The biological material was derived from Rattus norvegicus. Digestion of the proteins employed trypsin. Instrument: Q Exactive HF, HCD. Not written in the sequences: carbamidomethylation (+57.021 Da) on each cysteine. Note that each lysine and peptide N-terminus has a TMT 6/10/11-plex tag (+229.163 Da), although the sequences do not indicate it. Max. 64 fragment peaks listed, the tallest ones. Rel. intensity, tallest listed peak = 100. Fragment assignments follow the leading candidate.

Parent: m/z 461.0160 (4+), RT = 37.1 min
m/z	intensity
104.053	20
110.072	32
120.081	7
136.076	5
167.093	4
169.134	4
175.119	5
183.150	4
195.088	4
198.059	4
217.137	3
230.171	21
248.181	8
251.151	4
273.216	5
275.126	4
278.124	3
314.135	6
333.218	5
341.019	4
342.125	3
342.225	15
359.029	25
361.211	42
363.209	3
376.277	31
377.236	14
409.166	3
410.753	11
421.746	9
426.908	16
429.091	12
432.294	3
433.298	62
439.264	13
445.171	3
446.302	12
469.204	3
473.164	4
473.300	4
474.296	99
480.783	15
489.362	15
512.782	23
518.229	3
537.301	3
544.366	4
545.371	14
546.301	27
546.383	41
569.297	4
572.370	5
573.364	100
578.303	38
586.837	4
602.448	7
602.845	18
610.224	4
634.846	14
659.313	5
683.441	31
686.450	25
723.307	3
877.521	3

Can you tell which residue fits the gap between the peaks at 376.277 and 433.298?
It works out to 57.021, which fits glycine (G) (residue mass 57.021).

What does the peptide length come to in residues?
The peptide is 12 residues long.

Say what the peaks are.
immonium M at 104.053, immonium H at 110.072, int(GH-28) at 167.093, int(GH) at 195.088, tag ion at 230.171, int(HL) at 251.151, int(HH) at 275.126, a1 at 333.218, int(M(ox)GH) at 342.125, y4(2+) at 342.225, b1 at 361.211, y1 at 376.277, y5(2+) at 410.753, y2 at 433.298, y6(2+) at 439.264, a2 at 446.302, int(MM(ox)GH) at 473.164, b2 at 474.296, y7-64(2+) at 480.783, y7(2+) at 512.782, a3 at 545.371, y8-64(2+) at 546.301, y3 at 546.383, b3 at 573.364, y8(2+) at 578.303, y9-64(2+) at 602.845, y9(2+) at 634.846, y4 at 683.441, b4 at 686.450, y6 at 877.521

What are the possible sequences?
MIVIMM(ox)GHHLGK (prob. 95%)